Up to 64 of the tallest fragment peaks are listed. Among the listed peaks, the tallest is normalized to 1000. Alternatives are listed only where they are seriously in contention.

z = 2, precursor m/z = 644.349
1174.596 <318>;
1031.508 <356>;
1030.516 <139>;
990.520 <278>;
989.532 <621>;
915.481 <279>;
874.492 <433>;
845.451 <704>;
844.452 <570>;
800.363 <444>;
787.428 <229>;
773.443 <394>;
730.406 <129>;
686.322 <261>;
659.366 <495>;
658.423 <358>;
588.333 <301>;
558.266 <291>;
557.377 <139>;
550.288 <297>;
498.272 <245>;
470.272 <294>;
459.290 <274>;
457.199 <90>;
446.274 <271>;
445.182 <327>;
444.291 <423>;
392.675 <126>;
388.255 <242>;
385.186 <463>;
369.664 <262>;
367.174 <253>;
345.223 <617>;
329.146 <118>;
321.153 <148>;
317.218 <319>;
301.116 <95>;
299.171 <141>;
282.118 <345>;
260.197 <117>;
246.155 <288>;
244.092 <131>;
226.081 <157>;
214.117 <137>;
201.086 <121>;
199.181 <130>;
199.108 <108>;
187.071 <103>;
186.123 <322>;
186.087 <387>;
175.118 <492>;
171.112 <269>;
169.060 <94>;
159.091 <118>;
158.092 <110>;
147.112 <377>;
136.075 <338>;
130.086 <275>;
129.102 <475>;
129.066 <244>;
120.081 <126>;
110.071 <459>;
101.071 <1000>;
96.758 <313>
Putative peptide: IGQDTDTLVVAR
Reliability: 99%
PTMs: none
Chemical formula: C54H94N16O20
Explained intensity: 31%
Measured neutral mass: 1286.683 Da
Explained peaks:
Imm-Q	101.07
y1-NH3	158.09
b2	171.11
y1	175.12
y2	246.16
b3	299.17
y3	345.22
y4	444.29
y10-H2O(2+)	550.29
y5	557.38
y6	658.42
y7	773.44
y8	874.49
y9	989.53
y11	1174.60
Likely interfering peptide: SGHYIQNVDAGGAAEAAGLK/3 at m/z 643.65, with y1 147.11, y2 260.20, b3 282.12, y3 317.22, y4 388.26, b4 445.18, y5 459.29, b5 558.27, y6 588.33, y7 659.37, b6 686.32, y8 730.41, y9 787.43, b7 800.36, y10 844.45, y11 915.48, y12 1030.52

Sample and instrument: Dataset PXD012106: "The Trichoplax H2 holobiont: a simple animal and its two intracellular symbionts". Material from Trichoplax sp. H2 was analysed. Digestion protease: trypsin. The instrument in this experiment was Q Exactive; ions were fragmented by HCD.